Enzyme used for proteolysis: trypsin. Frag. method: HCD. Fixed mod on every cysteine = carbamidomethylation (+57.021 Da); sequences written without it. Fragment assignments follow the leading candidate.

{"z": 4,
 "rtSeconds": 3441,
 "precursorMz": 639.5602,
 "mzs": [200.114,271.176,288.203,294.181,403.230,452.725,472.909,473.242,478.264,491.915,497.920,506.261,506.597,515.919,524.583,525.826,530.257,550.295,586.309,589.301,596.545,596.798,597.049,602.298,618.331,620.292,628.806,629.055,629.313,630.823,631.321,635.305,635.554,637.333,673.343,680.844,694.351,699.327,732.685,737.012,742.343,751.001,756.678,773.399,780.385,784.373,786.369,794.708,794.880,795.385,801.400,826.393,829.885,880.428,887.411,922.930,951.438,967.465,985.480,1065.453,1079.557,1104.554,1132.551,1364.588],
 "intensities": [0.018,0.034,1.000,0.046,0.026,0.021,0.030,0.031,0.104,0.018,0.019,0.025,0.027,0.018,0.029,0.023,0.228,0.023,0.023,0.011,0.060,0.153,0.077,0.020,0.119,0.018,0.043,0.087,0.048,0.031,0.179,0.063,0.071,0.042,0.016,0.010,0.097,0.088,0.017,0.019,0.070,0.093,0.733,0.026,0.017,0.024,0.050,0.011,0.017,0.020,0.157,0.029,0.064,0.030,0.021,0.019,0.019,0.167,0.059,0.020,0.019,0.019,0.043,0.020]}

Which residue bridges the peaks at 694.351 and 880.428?
The two peaks differ by 186.077; this matches tryptophan (W), residue mass 186.079.

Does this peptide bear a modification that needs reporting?
Yes. Modification list: carbamylation on the N-terminus.

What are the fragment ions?
y2 288.203; y3 403.230; y4 550.295; y5 637.333; y6 694.351; y7 880.428; y8 967.465; y14^2 826.393; y19^4 596.545; b6^2 452.725; b9^2 602.298; b11^3 491.915; b12^2 794.880; b12^3 530.257; b18^3 756.678; y2-NH3 271.176; y9-NH3 1065.453; b6-NH3 887.411; b12-NH3^2 786.369; b13-NH3^2 829.885; b14-NH3^2 922.930; b15-NH3^2 951.438; precursor-NH3^4 635.305; y19^4 13C 596.798; y19^4 13C2 597.049; precursor-NH3^4 13C 635.554; b12^2 13C 795.385

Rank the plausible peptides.
(carb)-EQRYQRGLERNDSWGSFDLR, 0.99